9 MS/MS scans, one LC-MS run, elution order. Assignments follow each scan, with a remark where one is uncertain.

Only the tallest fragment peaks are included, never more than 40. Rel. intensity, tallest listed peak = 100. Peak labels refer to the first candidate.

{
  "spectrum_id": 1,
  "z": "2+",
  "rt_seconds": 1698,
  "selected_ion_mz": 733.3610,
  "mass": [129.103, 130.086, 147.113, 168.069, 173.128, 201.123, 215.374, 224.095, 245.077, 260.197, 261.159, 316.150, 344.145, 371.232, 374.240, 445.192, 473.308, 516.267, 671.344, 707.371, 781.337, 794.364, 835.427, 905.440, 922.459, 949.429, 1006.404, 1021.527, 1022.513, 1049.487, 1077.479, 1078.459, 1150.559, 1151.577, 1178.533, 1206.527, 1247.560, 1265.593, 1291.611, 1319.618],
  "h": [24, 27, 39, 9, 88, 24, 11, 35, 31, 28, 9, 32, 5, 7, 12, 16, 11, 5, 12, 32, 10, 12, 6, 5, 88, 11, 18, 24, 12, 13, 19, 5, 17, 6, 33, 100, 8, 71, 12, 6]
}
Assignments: none
Peptide matches: not identified

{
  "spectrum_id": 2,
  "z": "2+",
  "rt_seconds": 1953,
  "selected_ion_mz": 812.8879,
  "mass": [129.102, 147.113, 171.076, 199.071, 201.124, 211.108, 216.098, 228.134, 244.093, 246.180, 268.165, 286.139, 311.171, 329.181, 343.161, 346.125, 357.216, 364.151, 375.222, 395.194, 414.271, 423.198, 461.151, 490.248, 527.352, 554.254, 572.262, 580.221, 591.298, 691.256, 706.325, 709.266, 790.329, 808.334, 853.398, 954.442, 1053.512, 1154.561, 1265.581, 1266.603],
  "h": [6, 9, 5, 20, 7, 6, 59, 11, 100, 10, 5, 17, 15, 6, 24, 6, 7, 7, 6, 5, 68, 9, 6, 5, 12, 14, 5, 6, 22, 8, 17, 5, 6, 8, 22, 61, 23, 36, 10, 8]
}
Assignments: 147.11 is y1 +K, 246.18 is y2 +V, 375.22 is y3 +E, 490.25 is y4 +D, 591.30 is y5 +T, 706.33 is y6 +D, 853.40 is y7 +F, 954.44 is y8 +T, 1053.51 is y9 +V, 1154.56 is y10 +T, 244.09 is b2 +(cam)-GE, 343.16 is b3 +V, 572.26 is b5 +QT, 129.10 is y1-H2O, 357.22 is y3-H2O, 1265.58 is y11-NH3, 554.25 is b5-H2O, 216.10 is a2, 201.12 is internal TV, 228.13 is internal VQ, 311.17 is internal VQT-H2O, 329.18 is internal VQT, 346.13 is internal TDE, 364.15 is internal TFD, 461.15 is internal DTDE
Peptide matches: {"(cam)-GEVQTVTFDTDEVK": 0.70, "anything else": 0.30}

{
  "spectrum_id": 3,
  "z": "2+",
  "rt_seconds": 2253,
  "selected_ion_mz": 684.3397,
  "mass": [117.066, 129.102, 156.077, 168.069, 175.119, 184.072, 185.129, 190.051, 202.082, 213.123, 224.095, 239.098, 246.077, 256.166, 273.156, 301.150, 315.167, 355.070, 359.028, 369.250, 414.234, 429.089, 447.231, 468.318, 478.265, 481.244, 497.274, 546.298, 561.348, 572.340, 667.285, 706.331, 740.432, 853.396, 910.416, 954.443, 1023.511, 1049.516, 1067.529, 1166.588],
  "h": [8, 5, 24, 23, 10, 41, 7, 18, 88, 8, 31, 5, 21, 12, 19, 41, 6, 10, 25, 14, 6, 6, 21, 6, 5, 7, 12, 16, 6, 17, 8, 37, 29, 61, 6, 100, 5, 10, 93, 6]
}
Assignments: 175.12 is y1 +R, 447.23 is y4 +GTN, 546.30 is y5 +V, 706.33 is y6 +C(cam), 853.40 is y7 +F, 954.44 is y8 +T, 1067.53 is y9 +L, 1166.59 is y10 +V, 202.08 is b2 +(cam)-SG, 301.15 is b3 +V, 414.23 is b4 +L, 1049.52 is y9-H2O, 184.07 is b2-H2O, 497.27 is b5-H2O, 117.07 is a1, 273.16 is a3
Peptide matches: {"(cam)-SGVLTFC(cam)VGTNR": 0.75, "anything else": 0.25}

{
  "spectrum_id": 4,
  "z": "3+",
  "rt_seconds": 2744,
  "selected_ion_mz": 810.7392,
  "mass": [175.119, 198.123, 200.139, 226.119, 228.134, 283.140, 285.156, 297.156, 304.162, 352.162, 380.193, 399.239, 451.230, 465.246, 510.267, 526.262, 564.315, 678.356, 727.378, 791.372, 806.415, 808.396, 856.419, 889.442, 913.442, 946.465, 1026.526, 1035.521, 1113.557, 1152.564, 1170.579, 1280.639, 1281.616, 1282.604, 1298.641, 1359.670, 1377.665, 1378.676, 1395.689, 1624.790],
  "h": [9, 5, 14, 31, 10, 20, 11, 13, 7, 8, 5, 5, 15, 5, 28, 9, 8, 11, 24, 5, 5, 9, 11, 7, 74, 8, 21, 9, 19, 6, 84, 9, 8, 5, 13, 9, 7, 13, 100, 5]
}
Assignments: 175.12 is y1 +R, 304.16 is y2 +E, 451.23 is y3 +F, 226.12 is y3²⁺, 564.32 is y4 +L, 727.38 is y5 +Y, 856.42 is y6 +E, 913.44 is y7 +G, 1026.53 is y8 +L, 1113.56 is y9 +S, 1170.58 is y10 +G, 1298.64 is y11 +Q, 1395.69 is y12 +P, 1624.79 is y15 +TGA, 228.13 is b2 +(cam)-VA, 285.16 is b3 +G, 510.27 is b5 +PQ, 678.36 is b7 +PA, 806.42 is b8 +Q, 1035.52 is b11 +TGA, 1152.56 is y10-H2O, 1281.62 is y11-NH3, 1378.68 is y12-NH3, 200.14 is a2, 283.14 is internal GPQ, 297.16 is internal QPA, 380.19 is internal GPQP, 526.26 is internal PAQTGA
Peptide matches: {"(cam)-VAGPQPAQTGAPQGSLGEYLFER": 0.70, "anything else": 0.30}

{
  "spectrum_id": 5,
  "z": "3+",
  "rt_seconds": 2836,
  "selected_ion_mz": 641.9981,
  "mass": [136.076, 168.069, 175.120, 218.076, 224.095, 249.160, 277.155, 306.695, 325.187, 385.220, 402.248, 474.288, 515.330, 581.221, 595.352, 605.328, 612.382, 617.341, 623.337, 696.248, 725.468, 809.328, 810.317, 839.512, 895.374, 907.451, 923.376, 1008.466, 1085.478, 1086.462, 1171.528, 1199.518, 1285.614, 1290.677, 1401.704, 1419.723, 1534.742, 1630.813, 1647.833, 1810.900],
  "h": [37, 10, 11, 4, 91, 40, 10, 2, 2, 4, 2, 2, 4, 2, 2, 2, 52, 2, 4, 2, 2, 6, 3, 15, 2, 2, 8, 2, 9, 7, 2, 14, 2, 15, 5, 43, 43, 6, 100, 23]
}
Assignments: 175.12 is y1 +R, 402.25 is y3 +NL, 515.33 is y4 +L, 612.38 is y5 +P, 306.70 is y5²⁺, 725.47 is y6 +I, 839.51 is y7 +N, 1290.68 is y11, 1419.72 is y12 +E, 1534.74 is y13 +D, 1647.83 is y14 +I, 1810.90 is y15 +Y, 277.16 is b2 +LY, 1085.48 is b9, 1199.52 is b10 +N, 385.22 is y3-NH3, 595.35 is y5-NH3, 1401.70 is y12-H2O, 1630.81 is y14-NH3, 249.16 is a2, 1171.53 is a10, 325.19 is internal NIP, 136.08 is imm(Y)
Peptide matches: {"LYIDETVNDNIPLNLR with a sodium ion in place of a proton (+21.982 Da); the site is not settled": 0.90}
Protein match: Fibrinogen beta chain (Fgb, Q8K0E8)

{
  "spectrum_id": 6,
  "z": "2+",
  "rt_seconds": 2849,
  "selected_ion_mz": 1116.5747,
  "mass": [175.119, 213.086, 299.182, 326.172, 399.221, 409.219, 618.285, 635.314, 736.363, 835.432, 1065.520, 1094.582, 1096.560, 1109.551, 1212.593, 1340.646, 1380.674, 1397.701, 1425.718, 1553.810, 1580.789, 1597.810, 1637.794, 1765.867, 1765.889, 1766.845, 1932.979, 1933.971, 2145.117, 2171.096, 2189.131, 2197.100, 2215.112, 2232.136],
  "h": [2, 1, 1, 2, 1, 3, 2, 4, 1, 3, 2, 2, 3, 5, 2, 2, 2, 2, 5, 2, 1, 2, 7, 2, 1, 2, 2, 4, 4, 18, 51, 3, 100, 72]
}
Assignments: 175.12 is y1 +R, 409.22 is y3 +SF, 635.31 is y5 +PE, 736.36 is y6 +T, 835.43 is y7 +V, 1065.52 is y9 +TE, 1212.59 is y10 +F, 1340.65 is y11 +Q, 1765.87 is y15, 1933.97 is y17 +PA, 299.18 is b2 +(carb)-RV, 1397.70 is b12, 618.29 is y5-NH3, 1380.67 is b12-NH3, 1580.79 is b14-NH3, 2232.14 is precursor
Peptide matches: {"(carb)-RVPAPTNLQFTEVTPESFR": 0.40, "anything else": 0.60}

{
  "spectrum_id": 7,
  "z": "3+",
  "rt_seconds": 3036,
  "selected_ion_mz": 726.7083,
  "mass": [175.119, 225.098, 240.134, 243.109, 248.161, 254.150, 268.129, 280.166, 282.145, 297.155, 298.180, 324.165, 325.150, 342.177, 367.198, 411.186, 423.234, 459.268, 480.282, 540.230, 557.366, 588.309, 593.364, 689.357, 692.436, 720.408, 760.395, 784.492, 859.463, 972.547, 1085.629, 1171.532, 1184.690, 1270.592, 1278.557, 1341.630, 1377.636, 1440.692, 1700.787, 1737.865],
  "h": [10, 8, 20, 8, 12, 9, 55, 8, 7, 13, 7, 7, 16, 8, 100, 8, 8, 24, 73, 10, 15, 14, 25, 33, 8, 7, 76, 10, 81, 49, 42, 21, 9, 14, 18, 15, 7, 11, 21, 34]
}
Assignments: 248.16 is y2 +TK, 1171.53 is y11, 1270.59 is y12 +V, 1341.63 is y13 +A, 1440.69 is y14 +V, 1737.87 is y17 +PTV, 243.11 is b2 +QN, 342.18 is b3 +V, 689.36 is y6-NH3, 225.10 is b2-H2O, 324.17 is b3-H2O, 325.15 is b3-NH3, 423.23 is b4-H2O, 720.41 is b7-H2O, 1700.79 is b17-H2O
Peptide matches: {"QNVVPTVVAVGGDVDMDVLTK with a sodium ion in place of a proton (+21.982 Da); the site is not settled": 0.40, "anything else": 0.60}

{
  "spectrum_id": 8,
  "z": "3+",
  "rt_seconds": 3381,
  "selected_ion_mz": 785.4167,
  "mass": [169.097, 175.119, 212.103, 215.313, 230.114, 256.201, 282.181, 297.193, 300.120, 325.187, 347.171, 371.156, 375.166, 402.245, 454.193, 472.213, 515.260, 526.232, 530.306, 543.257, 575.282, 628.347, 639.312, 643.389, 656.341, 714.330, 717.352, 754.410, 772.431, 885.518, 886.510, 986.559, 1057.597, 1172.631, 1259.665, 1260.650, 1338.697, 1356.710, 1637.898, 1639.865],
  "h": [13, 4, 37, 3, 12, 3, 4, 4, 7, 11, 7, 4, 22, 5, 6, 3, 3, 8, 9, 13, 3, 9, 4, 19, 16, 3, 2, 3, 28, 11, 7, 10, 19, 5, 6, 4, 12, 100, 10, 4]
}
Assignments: 175.12 is y1 +R, 402.25 is y3 +NL, 530.31 is y4 +Q, 643.39 is y5 +I, 772.43 is y6 +E, 885.52 is y7 +L, 986.56 is y8 +T, 1057.60 is y9 +A, 1172.63 is y10 +D, 1259.67 is y11 +S, 1356.71 is y12 +P, 1637.90 is y15 +PAI, 230.11 is b2 +(carb)-VS, 717.35 is b6, 754.41 is y6-H2O, 1338.70 is y12-H2O, 212.10 is b2-H2O, 325.19 is b3-H2O, 169.10 is internal PA, 282.18 is internal PAI, 300.12 is internal PSD, 371.16 is internal PSDA, 375.17 is internal PNY, 543.26 is internal PNYPA, 656.34 is internal PNYPAI
Peptide matches: {"(carb)-VSLPNYPAIPSDATLEIQNLR": 0.90}
Theoretical neutral mass: 2353.2278 Da | Share of listed intensity explained: 85% | Protein match: Aggrecan core protein (Acan, Q61282) | Order not fixed by the main ion series: V1-S2, L3-Y6, P7-I9, N19-L20

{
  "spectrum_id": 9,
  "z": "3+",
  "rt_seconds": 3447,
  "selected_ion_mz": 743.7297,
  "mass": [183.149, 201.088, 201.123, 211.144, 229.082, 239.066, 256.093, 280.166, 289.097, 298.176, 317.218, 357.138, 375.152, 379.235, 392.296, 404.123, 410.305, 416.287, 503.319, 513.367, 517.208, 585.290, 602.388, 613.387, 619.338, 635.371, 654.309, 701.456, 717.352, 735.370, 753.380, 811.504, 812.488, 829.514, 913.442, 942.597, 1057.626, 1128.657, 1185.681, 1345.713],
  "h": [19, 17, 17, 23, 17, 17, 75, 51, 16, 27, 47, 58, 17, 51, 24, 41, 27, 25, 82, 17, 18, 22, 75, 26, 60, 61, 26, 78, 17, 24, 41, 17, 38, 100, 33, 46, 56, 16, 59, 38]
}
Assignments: 317.22 is y3 +GIK, 416.29 is y4 +V, 503.32 is y5 +S, 602.39 is y6 +V, 701.46 is y7 +V, 829.51 is y8 +Q, 942.60 is y9 +I, 1057.63 is y10 +D, 1128.66 is y11 +A, 1185.68 is y12 +G, 1345.71 is y13 +C(cam), 375.15 is b3 +(cam)-DTT, 585.29 is b5 +PL, 811.50 is y8-H2O, 812.49 is y8-NH3, 256.09 is b2-H2O, 357.14 is b3-H2O, 654.31 is b6-H2O, 753.38 is b7-H2O, 183.15 is internal PL-CO, 201.12 is internal LS, 211.14 is internal PL, 280.17 is internal PLS-H2O, 289.10 is internal C(cam)GA, 298.18 is internal PLS, 404.12 is internal C(cam)GAD
Peptide matches: {"(cam)-DTTPLSVLC(cam)GADIQVVSVGIK": 0.60, "D(cam)TTPLSVLC(cam)GADIQVVSVGIK": 0.05, "anything else": 0.35}
The doubt is over which residue is modified.

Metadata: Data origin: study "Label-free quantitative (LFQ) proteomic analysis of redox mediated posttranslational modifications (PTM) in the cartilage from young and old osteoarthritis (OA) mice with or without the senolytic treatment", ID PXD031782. Origin (species): Mus musculus. Peptides were generated by digestion with trypsin. Mass spectrometer: Q Exactive HF.